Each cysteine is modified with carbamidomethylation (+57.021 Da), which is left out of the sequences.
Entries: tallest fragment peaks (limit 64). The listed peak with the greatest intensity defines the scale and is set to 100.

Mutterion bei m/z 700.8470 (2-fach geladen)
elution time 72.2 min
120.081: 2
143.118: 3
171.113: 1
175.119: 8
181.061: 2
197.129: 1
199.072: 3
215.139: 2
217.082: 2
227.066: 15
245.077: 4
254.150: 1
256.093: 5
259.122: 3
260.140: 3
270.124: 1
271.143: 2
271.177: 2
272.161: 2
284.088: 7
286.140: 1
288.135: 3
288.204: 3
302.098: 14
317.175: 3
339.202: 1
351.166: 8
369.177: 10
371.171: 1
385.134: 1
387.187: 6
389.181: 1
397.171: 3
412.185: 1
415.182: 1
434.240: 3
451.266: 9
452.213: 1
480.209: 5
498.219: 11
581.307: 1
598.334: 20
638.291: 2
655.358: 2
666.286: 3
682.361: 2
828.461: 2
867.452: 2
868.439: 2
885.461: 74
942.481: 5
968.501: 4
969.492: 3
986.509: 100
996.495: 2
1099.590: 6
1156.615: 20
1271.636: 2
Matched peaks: 175.119 y1, 288.204 y2, 451.266 y3, 598.334 y4, 885.461 y6, 986.509 y7, 1099.590 y8, 1156.615 y9, 1271.636 y10, 245.077 b2, 302.098 b3, 415.182 b4, 271.177 y2-NH3, 434.240 y3-NH3, 581.307 y4-NH3, 682.361 y5-NH3, 867.452 y6-H2O, 868.439 y6-NH3, 968.501 y7-H2O, 227.066 b2-H2O, 284.088 b3-H2O, 397.171 b4-H2O, 498.219 b5-H2O, 217.082 a2, 387.187 a4, 143.118 internal-GL-CO, 171.113 internal-GL, 197.129 internal-LT-H2O, 215.139 internal-LT, 254.150 internal-GLT-H2O, 260.140 internal-TW-CO, 270.124 internal-TW-H2O, 272.161 internal-GLT, 286.140 internal-DGL, 288.135 internal-TW, 371.171 internal-TWT-H2O, 389.181 internal-TWT, 412.185 internal-TFY, 120.081 Imm-F
Putative IDs:
- EDGLTWTFYLR - 0.99
PTMs: none; Monoisotopic mass: 1399.6772 Da; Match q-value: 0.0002; Stretches of unproven order: W6-T7

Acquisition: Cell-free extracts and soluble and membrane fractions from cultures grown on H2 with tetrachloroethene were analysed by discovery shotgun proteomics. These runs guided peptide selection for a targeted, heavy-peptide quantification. Protease used: trypsin. The instrument was Orbitrap Exploris 480.